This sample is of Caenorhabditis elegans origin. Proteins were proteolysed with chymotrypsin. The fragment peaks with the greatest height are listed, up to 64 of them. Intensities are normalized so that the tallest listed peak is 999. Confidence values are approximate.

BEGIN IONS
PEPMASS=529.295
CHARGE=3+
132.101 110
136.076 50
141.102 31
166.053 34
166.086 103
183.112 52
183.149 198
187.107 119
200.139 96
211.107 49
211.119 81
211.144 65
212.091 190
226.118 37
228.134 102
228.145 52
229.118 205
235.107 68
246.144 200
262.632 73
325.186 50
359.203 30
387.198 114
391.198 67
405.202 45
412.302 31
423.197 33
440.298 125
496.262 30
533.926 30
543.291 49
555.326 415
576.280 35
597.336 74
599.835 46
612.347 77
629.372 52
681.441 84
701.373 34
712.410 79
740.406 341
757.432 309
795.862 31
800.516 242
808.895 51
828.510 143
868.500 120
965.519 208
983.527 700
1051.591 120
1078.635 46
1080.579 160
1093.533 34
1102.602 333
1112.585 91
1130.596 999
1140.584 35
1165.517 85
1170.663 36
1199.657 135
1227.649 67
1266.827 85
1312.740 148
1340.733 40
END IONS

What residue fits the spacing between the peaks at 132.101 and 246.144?
For a gap of 114.043, the match is asparagine (N), with residue mass 114.043.

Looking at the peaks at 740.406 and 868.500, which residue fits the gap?
The spacing comes out at 128.094. That corresponds to lysine (K), residue mass 128.095.

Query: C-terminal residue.
Leucine or isoleucine [L/I].

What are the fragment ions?
132.101 = y1, 183.149 = int. PI-CO, 211.119 = b2-NH3, 211.144 = int. PI, 228.134 = y2-H2O, 228.145 = b2, 229.118 = y2-NH3, 246.144 = y2, 325.186 = int. PIN, 391.198 = int. KDF, 412.302 = a4, 440.298 = b4, 555.326 = b5, 612.347 = b6, 712.410 = a7, 740.406 = b7, 868.500 = b8, 965.519 = b9-H2O, 983.527 = b9, 1102.602 = a10, 1112.585 = b10-H2O, 1130.596 = b10, 1199.657 = a11, 1227.649 = b11, 1312.740 = a12, 1340.733 = b12

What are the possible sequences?
ARIVDGQKDFPINL
Probability: 0.99
Could also be: n/a

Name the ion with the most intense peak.
Peak at m/z 1130.596, assigned b10: the first 10 residues (ARIVDGQKDF), charge 1+.